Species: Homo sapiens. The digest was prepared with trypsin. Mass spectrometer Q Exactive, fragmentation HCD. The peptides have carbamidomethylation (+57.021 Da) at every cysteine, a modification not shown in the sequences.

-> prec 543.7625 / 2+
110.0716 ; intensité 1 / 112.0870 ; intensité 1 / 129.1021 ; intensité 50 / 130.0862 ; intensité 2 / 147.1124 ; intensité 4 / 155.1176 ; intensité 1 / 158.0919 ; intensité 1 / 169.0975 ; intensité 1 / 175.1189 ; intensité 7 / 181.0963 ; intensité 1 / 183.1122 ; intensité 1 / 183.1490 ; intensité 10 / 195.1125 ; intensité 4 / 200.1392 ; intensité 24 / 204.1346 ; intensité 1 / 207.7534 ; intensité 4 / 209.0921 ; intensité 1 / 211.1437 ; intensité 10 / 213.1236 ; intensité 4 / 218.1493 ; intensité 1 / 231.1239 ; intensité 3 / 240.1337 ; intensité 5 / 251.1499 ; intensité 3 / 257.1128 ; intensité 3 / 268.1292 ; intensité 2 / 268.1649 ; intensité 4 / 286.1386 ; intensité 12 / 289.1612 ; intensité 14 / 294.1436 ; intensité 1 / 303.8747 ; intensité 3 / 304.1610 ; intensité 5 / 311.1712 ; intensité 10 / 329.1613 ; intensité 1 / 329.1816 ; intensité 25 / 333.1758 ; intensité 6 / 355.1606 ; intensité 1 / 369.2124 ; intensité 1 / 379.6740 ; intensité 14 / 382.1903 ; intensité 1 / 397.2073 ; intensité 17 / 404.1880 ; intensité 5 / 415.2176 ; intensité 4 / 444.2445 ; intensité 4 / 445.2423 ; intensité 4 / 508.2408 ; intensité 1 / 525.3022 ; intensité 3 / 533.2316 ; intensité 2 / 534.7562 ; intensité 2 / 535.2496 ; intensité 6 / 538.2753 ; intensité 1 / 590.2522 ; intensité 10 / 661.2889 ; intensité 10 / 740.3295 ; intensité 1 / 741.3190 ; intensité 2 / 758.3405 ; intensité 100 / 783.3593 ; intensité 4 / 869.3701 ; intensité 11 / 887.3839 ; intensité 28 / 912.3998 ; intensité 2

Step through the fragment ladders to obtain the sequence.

The precursor's neutral mass is 1085.510 Da, given m/z 543.7625 and charge 2+.

Here is the y series, read from the C-terminus and starting from water plus a proton (19.018):
y1 175.1189: +156.1011 = R
y ion 289.1612: +114.0423 = possibly N, or G + G
y ion 404.1880: +115.0268 = possibly D
y ion 533.2316: +129.0436 = E
y ion 590.2522: +57.0206 = G
y ion 661.2889: +71.0367 = A
y ion 758.3405: +97.0516 = P
y ion 887.3839: +129.0434 = E
Between the last y ion and the whole peptide (MH+): 199.13 = a gap (could be A + K, in either order)

b ladder from the N-terminus, baseline proton = 1.007:
b2 200.1392: +199.1319 = a gap (could be A + K, in either order)
b3 329.1816: +129.0424 = E
b ion 912.3998: +583.2182 = a stretch that the mass alone does not identify
Going from the last b ion to the whole peptide (MH+ minus water): 156.11 = R

Partial sequence: [gap 199.1319]EPAGE[gap 115.0268][gap 114.0423]R.

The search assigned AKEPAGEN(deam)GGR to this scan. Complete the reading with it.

The gap of 199.1319 is AK, calculated 199.132.
The gap of 115.0268 is N(deam), calculated 115.027.
The gap of 114.0423 is GG, calculated 114.043.
The whole peptide comes to 1085.510 Da, against 1085.510 measured.

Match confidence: very high, 99%
What each peak is: {"175.1189": "y1 +R", "289.1612": "y3 +GG", "404.1880": "y4 +N(deam)", "533.2316": "y5 +E", "590.2522": "y6 +G", "661.2889": "y7 +A", "758.3405": "y8 +P", "379.6740": "y8^2", "887.3839": "y9 +E", "508.2408": "y10^2 +K", "200.1392": "b2 +AK", "329.1816": "b3 +E", "912.3998": "b10", "158.0919": "y1-17", "740.3295": "y8-18", "741.3190": "y8-17", "869.3701": "y9-18", "183.1122": "b2-17", "311.1712": "b3-18", "240.1337": "b5-18^2", "534.7562": "prec-18^2", "535.2496": "prec-17^2", "169.0975": "int PA", "355.1606": "int EPAG", "112.0870": "imm. R-17"}